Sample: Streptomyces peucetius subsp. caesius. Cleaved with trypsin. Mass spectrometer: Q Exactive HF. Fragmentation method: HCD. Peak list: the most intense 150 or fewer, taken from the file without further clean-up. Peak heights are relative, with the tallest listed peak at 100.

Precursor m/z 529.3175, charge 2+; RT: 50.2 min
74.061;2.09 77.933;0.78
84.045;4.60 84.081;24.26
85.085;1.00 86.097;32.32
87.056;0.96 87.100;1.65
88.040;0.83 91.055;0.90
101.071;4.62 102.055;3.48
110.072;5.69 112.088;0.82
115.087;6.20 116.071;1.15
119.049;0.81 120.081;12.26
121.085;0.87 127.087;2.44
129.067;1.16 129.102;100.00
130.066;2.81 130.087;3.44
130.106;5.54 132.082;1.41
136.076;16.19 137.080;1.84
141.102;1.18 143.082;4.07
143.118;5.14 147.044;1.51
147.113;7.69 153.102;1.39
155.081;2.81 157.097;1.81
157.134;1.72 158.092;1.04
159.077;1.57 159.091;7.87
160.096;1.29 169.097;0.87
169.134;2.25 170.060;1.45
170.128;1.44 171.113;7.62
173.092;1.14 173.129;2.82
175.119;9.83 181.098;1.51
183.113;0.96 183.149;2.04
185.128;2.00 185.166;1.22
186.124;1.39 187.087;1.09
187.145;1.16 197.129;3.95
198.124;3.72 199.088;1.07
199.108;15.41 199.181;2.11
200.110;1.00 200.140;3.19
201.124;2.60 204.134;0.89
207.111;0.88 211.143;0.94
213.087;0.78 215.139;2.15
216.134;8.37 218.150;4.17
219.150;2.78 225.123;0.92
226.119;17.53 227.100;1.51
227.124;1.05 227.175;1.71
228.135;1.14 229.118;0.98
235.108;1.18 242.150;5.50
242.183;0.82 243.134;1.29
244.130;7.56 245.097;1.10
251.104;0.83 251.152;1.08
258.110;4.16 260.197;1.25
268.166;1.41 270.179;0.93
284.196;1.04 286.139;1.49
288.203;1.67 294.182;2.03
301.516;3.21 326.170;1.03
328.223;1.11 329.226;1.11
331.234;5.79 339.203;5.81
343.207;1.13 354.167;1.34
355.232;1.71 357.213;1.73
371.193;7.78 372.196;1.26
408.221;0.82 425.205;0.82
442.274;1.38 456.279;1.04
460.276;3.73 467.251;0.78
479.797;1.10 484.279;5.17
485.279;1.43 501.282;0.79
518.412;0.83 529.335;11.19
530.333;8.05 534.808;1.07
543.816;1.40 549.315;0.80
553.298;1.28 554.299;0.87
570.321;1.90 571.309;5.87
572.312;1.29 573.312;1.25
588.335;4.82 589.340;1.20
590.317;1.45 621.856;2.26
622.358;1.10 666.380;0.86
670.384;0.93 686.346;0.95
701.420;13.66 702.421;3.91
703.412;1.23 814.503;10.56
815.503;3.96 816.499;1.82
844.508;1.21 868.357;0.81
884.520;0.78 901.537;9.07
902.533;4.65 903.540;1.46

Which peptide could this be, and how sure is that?
[Carbamidomethyl]-VSILQEIAK
ID confidence: probable
Also possible: none found

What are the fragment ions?
y1 (147.113) | y2 (218.150) | y3 (331.234) | y4 (460.276) | y5 (588.335) | y6 (701.420) | y7 (814.503) | y8 (901.537) | b1 (157.097) | b2 (244.130) | b3 (357.213) | y1-NH3 (130.087) | y2-H2O (200.140) | y2-NH3 (201.124) | y5-H2O (570.321) | y5-NH3 (571.309) | b2-H2O (226.119) | b3-H2O (339.203) | a1 (129.102) | a2 (216.134) | int. IA-CO (157.134) | int. IA (185.128) | int. IL-CO (199.181) | int. EI-CO (215.139) | int. EI-H2O (225.123) | int. IL (227.175) | int. LQ (242.150) | int. EI (243.134) | int. QE (258.110) | int. ILQ (355.232) | int. LQE (371.193) | int. ILQE (484.279) | imm E-H2O (84.045) | imm K-NH3 (84.081) | imm L/I (86.097) | imm Q (101.071) | imm E (102.055) | imm K-NH3 13C (85.085) | imm L/I 13C (87.100) | a1 13C (130.106) | b2-H2O 13C (227.124) | int. LQE 13C (372.196) | int. ILQE 13C (485.279) | y5-NH3 13C (572.312) | y5 13C (589.340) | y6 13C (702.421) | y7 13C (815.503) | y8 13C (902.533) | y8 13C2 (903.540)

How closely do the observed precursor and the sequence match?
Computed m/z 529.3162, giving +2.4 ppm error.

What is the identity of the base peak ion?
The ion a1 gives the peak at m/z 129.102; it corresponds to the first residue (V), charge 1+, minus CO.